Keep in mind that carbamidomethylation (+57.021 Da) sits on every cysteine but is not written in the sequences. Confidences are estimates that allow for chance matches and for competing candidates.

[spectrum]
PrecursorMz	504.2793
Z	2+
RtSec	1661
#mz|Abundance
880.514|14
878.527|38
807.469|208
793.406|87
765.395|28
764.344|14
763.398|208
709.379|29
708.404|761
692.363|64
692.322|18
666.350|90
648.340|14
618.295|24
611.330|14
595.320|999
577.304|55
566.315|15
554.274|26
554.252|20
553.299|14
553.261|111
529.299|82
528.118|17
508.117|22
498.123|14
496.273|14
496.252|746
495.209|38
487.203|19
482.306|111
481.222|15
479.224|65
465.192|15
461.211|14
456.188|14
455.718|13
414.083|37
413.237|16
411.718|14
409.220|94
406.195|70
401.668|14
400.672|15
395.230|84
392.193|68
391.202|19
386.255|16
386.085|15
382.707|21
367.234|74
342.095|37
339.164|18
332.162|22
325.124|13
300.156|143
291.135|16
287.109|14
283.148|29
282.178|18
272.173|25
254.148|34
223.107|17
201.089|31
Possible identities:
1) EAVIVSYAR	very strong
Molecular formula: C45H74N12O14 | Calculated monoisotopic mass: 1006.5447 Da | Bond coverage: 5 of 8 | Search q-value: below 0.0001 | Protein: acetyl-CoA C-acyltransferase (CCNA_03575, A0A0H3CFB3) | Taxon: Caulobacter vibrioides | Measured neutral mass: 1006.544 Da
What each peak is: 201.09 -> b(2), 300.16 -> b(3), 392.19 -> y(3)-NH3, 395.23 -> b(4)-H2O, 409.22 -> y(3), 413.24 -> b(4), 479.22 -> y(4)-NH3, 496.25 -> y(4), 577.30 -> y(5)-H2O, 595.32 -> y(5), 708.40 -> y(6), 807.47 -> y(7)

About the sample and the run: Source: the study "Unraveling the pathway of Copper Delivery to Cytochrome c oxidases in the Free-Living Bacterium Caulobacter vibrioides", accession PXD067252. Origin (species): Caulobacter vibrioides NA1000. Conditions of this sample: strain: NA1000; material: whole cells. Proteolysis was carried out with trypsin. The measurements were made on timsTOF Pro.